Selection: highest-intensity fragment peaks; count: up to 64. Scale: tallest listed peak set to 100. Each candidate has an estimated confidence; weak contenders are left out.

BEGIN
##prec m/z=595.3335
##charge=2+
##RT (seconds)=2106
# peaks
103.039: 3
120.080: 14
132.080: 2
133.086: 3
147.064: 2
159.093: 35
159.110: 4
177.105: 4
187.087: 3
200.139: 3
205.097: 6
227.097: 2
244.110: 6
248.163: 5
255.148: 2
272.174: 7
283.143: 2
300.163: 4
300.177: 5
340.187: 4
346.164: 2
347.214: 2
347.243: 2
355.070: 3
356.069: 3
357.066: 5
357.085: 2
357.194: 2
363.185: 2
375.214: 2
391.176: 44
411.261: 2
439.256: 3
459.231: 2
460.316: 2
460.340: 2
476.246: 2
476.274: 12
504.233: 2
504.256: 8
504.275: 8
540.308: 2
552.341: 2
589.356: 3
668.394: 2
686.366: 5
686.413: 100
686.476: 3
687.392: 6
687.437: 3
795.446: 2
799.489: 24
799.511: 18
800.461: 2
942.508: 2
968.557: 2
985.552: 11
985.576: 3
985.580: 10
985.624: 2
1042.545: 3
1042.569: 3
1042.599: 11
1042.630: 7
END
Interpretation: FGWLPELVTK (very strong)
Modifications: none
Molecular formula: C59H88N12O14
Monoisotopic mass: 1188.6543 Da
Precursor mass error: -1.6 ppm
Explained intensity: 69%
Observed mass: 1188.652 Da
Peak annotations: 248.163: y2 | 460.316: y4 | 589.356: y5 | 686.413: y6 | 799.489: y7 | 985.576: y8 | 1042.599: y9 | 205.097: b2 | 391.176: b3 | 504.256: b4 | 942.508: b8 | 668.394: y6-H2O | 968.557: y8-NH3 | 187.087: b2-H2O | 177.105: a2 | 363.185: a3 | 476.274: a4 | 244.110: GW internal | 272.174: WL-CO internal | 300.177: WL internal | 340.187: LPE internal | 357.194: GWL internal | 439.256: PELV internal | 540.308: PELVT internal | 120.080: imm F | 159.093: imm W

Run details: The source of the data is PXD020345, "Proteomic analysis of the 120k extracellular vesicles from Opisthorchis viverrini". Organism(s): Opisthorchis viverrini. Recorded for this sample: material: 120k extracellular vesicles from adult worm excretory/secretory products; medium: RPMI 1640 with 1% glucose; extract: intravesicular cargo proteins (sonication release); fraction: gel slice 2. The proteins were cleaved with trypsin. MS instrument: TripleTOF 6600.